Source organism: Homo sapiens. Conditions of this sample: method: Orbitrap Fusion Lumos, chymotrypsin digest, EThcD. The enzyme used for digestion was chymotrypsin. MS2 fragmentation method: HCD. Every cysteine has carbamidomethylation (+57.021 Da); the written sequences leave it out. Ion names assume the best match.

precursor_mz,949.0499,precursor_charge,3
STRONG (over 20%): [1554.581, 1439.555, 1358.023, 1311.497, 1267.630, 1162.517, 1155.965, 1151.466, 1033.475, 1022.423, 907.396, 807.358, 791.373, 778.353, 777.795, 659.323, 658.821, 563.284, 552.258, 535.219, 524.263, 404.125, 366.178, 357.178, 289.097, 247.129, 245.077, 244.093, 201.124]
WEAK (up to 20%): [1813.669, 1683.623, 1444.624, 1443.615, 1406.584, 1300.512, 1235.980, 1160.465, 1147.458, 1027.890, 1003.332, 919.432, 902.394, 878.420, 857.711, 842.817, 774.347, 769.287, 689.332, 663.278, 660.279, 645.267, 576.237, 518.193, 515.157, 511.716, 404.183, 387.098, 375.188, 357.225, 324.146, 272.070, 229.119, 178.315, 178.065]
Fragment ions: 201.124 [a2], 229.119 [b2], 244.093 [int(QD)], 245.077 [int(ED)], 247.129 [y2], 289.097 [int(CQ)], 324.146 [int(HW)], 357.178 [y3-H2O], 366.178 [b3], 375.188 [y3], 404.125 [int(CQD)], 511.716 [b8^2+], 518.193 [y4-NH3], 524.263 [a4], 535.219 [y4], 552.258 [b4], 576.237 [b9^2+], 645.267 [y5-H2O], 663.278 [y5], 769.287 [b12-NH3^2+], 774.347 [y6-NH3], 777.795 [b12^2+], 778.353 [b6], 791.373 [y6], 907.396 [b7], 919.432 [y7], 1022.423 [b8], 1027.890 [b16^2+], 1033.475 [y8], 1151.466 [b9], 1155.965 [b18^2+], 1162.517 [y9], 1235.980 [b19^2+], 1300.512 [y20-NH3^2+], 1311.497 [b10], 1406.584 [y11], 1439.555 [b11], 1554.581 [b12], 1683.623 [b13]
Peptide matches: {"VEHWPEEDECQDEENQKQCQDL": 0.99}
Modified residues: only the fixed ones
Chemical formula: C115H169N33O48S2
Precursor error: +1.4 ppm
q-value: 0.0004
Source protein: Complement C3 (C3, P01024)
Residues: 1628-1649
Taxon: Homo sapiens
Order not shown by the fragments: V1-E2, P5-E6, D21-L22